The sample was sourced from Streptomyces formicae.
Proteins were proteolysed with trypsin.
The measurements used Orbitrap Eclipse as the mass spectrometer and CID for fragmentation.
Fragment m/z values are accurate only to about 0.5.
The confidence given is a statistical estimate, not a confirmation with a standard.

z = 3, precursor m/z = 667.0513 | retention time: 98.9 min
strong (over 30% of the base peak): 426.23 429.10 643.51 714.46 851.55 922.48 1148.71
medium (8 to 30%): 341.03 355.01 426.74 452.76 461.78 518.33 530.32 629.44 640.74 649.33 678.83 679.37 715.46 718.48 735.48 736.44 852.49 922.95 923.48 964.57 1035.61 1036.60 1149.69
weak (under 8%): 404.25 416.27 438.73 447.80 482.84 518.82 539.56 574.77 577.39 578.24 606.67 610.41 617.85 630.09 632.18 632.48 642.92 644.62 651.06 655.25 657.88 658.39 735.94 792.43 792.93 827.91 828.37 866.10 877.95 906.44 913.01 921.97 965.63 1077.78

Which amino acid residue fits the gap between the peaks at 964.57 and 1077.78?
Difference 113.21, in line with leucine or isoleucine (L/I) (residue mass 113.08).

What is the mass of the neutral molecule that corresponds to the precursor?
Using (m/z − 1.00728) × 3, the mass is 1998.132 Da.

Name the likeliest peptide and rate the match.
(tmtpro)-VSTGSWLIHALNAVAR, probability 99%

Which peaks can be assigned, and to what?
643.51 → y(6) or b(9)(2+)
851.55 → y(8)
714.46 → y(7)
922.48 → b(6)
1148.71 → b(8)
426.23 → y(8)(2+)
1035.61 → b(7)
649.33 → b(4)
736.44 → b(5)
852.49 → y(8) iso1
964.57 → y(9)
518.33 → b(7)(2+)
530.32 → y(5)
715.46 → y(7) iso1
678.83 → b(10)(2+)
718.48 → b(5)-H2O
1149.69 → b(8) iso1
461.78 → b(6)(2+)
735.48 → b(11)(2+)
1036.60 → b(7) iso1
482.84 → y(9)(2+)
792.43 → b(12)(2+)
827.91 → b(13)(2+)
539.56 → y(10)(2+)
965.63 → y(9) iso1
404.25 → b(1)
913.01 → b(15)(2+)
1077.78 → y(10)
416.27 → y(4)

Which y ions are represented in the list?
y4, y5, y7, y8, y9 and y10.

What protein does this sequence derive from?
O-methyltransferase (KY5_6675, A0A291QJR9), residues 13 to 28.

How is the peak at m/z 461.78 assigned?
The peak at m/z 461.78 is assigned to b(6)(2+), which represents the first 6 residues (VSTGSW), charge 2+.